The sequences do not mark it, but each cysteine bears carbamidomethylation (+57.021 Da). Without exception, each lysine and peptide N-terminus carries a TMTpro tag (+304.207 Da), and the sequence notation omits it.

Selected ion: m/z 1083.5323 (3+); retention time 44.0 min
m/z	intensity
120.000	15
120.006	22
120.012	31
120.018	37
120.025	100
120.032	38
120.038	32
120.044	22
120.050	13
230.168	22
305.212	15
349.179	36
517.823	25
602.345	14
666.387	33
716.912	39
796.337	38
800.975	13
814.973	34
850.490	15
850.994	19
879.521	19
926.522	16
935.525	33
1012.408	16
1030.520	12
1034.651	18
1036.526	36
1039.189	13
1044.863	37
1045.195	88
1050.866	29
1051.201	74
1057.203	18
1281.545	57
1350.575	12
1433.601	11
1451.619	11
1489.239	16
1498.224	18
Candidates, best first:
- PAEKPAETPVATS(+79.97)PTATDSTSGDSSR 85%
PTMs: phosphorylation on S13
Formula: C120[13C]14H221N32[15N]4O54P
Precursor error: +0.3 ppm
Explained intensity: 44%
Protein: UV excision repair protein RAD23 homolog B (RAD23B, P54727)
Neutral mass: 3247.575 Da
Order taken from the database: P1-E3, P5-E7, P9-V10, T12-S13, P14-A16, T17-D18, S19-D23, S24-R26
Fragment matches: 305.212 -> tag ion; 349.179 -> y3; 517.823 -> b4++; 602.345 -> b3; 666.387 -> b7++; 716.912 -> b8++; 796.337 -> y8; 814.973 -> b10++; 850.490 -> b11++; 850.994 -> b11++ isotope; 935.525 -> b13-H3PO4++; 1012.408 -> y10; 1050.866 -> prec-H3PO4+++; 1051.201 -> prec-H3PO4+++ isotope; 1281.545 -> y13; 1350.575 -> y14-H3PO4; 1451.619 -> y15-H3PO4

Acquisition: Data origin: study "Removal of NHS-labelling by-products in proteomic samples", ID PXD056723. Species in the dataset: Homo sapiens and Bos taurus. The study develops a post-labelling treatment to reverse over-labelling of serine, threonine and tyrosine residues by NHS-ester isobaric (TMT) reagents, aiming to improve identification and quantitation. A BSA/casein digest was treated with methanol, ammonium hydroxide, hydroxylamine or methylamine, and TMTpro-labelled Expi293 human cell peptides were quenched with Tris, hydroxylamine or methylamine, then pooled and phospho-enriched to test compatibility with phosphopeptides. Sample details: strain: Expi293; material: cell line tryptic peptides; treatment: pooled quench conditions; extract: phosphopeptide enriched (Zr IMAC); pooled channels: Tris, hydroxylamine, methylamine quench. Digestion protease: trypsin. The measurements used Orbitrap Ascend as the mass spectrometer and HCD for fragmentation.